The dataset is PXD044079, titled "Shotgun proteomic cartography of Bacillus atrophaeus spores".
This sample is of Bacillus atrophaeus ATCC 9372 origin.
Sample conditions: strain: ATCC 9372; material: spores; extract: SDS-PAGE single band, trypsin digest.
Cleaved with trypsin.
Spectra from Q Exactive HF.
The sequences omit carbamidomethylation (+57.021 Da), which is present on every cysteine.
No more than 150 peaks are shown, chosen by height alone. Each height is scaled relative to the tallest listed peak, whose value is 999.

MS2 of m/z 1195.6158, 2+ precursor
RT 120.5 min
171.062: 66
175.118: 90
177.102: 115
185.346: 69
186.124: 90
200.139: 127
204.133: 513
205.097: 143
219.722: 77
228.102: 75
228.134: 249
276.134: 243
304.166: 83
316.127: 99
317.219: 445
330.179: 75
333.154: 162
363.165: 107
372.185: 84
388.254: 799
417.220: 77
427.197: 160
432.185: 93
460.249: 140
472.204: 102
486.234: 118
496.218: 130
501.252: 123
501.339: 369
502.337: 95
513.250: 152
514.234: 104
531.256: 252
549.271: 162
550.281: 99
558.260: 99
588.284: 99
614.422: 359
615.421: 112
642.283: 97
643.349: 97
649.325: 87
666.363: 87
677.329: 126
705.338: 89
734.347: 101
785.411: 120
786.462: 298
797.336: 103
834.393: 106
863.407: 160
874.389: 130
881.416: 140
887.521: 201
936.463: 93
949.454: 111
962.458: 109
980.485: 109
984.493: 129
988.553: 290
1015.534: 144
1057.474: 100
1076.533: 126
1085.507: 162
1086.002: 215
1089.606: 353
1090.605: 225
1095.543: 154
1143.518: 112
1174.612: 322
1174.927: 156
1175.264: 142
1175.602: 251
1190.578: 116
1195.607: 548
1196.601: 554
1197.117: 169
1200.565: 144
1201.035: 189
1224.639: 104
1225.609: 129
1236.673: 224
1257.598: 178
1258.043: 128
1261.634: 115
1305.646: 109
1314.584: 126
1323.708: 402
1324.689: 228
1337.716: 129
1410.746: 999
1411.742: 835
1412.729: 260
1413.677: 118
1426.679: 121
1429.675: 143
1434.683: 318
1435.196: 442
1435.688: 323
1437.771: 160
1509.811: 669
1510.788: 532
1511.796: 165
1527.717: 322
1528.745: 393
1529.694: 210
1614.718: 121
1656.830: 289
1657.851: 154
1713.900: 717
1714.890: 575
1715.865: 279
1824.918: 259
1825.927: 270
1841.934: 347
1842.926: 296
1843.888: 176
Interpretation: GFASSVQGFVSSFTTTGDIIAIGK 0.99
Modifications: none | Formula: C108H168N26O35 | Precursor error: +0.2 ppm | Matched intensity: 52% | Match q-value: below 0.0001 | From protein: adenine deaminase (BATR1942_00810, A0ABM5LTD1) | Position in protein: 452-475 | Order not fixed by the main ion series: G1-F2, S5-V6, G17-D18, G23-K24
Annotated peaks: 177.102 a2, 186.124 y2-H2O, 200.139 int. VQ-CO, 204.133 y2, 205.097 b2, 228.134 int. VQ, 276.134 b3, 304.166 int. GFV, 317.219 y3, 333.154 int. QGF, 363.165 b4, 372.185 int. SVQG, 388.254 y4, 432.185 b5-H2O, 501.339 y5, 531.256 b6-H2O, 549.271 b6, 614.422 y6, 615.421 y6 iso1, 649.325 a7, 677.329 b7, 734.347 b8, 786.462 y8, 863.407 b9-H2O, 881.416 b9, 887.521 y9, 962.458 b10-H2O, 980.485 b10, 988.553 y10, 1089.606 y11, 1090.605 y11 iso1, 1195.607 prec^2, 1236.673 y12, 1323.708 y13, 1410.746 y14, 1411.742 y14 iso1, 1509.811 y15, 1713.900 y17, 1714.890 y17 iso1, 1824.918 y18-NH3, 1825.927 y18-NH3 iso1, 1841.934 y18, 1842.926 y18 iso1